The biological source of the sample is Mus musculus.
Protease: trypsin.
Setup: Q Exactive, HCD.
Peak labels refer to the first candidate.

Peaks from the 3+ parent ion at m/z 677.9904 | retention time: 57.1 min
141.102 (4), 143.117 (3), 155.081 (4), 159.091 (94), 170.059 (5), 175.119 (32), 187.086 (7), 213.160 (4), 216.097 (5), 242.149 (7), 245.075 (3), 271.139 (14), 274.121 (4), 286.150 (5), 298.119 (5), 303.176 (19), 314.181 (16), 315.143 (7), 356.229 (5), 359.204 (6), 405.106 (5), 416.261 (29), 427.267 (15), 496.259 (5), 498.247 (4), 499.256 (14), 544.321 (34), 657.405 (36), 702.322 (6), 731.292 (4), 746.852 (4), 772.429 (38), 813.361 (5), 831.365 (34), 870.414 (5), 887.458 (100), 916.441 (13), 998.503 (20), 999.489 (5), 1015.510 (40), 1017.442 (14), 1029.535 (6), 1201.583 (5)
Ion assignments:
- y1+, 175.119
- y2+, 303.176
- y3+, 416.261
- y4+, 544.321
- y5+, 657.405
- y6+, 772.429
- y7+, 887.458
- y8+, 1015.510
- y9+, 1201.583
- b2+, 314.181
- b3+, 427.267
- b5+, 702.322
- b6+, 831.365
- b7+, 1017.442
- y2-NH3+, 286.150
- y8-H2O++, 499.256
- b6-H2O+, 813.361
- int(LQ), 242.149
- int(DE), 245.075
- int(IC[Carbamidomethyl]), 274.121
- int(WQ), 315.143
- int(K[GG]I), 356.229
- int(C[Carbamidomethyl]DE), 405.106
- Imm-W, 159.091
Peptide: AK[GG]IC[Carbamidomethyl]DEWQDDLQLQR
Confidence: 0.99
PTMs: a diglycine remnant of ubiquitin on K2 and carbamidomethylation on C4; Formula: C85H134N26O30S; Error: +0.7 ppm; Explained intensity: 82%; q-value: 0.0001; From protein: Tripartite motif-containing protein 30A (Trim30a, P15533); Location: 154-168